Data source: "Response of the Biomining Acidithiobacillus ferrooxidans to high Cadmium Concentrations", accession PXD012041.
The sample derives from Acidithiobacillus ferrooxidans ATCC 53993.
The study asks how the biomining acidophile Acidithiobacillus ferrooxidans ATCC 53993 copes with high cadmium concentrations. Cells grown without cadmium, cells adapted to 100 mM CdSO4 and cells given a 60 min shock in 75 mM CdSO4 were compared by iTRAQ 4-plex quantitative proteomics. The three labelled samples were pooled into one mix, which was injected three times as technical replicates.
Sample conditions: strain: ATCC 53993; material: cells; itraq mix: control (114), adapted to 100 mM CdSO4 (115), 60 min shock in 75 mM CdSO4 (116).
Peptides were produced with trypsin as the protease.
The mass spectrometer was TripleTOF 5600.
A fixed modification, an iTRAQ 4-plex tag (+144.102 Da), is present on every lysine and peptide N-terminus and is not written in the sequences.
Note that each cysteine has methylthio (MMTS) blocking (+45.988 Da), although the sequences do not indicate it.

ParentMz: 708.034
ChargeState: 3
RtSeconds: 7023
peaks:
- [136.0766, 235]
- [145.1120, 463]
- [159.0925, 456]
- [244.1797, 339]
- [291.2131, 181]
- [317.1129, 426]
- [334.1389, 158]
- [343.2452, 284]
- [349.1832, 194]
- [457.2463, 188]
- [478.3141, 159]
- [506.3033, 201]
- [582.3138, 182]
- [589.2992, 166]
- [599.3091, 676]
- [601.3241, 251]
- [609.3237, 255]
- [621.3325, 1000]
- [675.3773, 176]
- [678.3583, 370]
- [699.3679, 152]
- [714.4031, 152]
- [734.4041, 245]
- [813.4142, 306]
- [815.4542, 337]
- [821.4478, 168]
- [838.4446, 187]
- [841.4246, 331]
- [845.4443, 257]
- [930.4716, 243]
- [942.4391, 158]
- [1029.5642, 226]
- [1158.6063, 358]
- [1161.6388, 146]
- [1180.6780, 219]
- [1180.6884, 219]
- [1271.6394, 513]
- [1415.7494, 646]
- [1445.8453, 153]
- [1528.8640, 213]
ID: VVYDISSKPPATIEWE
Certainty: confident
Bond coverage: 8 of 15
Protein match: GMP synthase [glutamine-hydrolyzing] (guaA, A0A2W1KGP0)
Residues: 499-514
Precursor neutral mass: 2121.080 Da
Stretches of unproven order: I5-S6, S7-K8, P9-A11, T12-E14, W15-E16
Fragment assignments:
imm(Y)	136.0766
imm(W)	159.0925
b1	244.1797
y2	334.1389
b2	343.2452
a3	478.3141
b3	506.3033
y9-NH3²⁺	599.3091
int PPATIE	609.3237
b4	621.3325
b11-H2O²⁺	714.4031
b6	821.4478
y8	942.4391
b8	1180.6780
b11	1445.8453
b12-H2O	1528.8640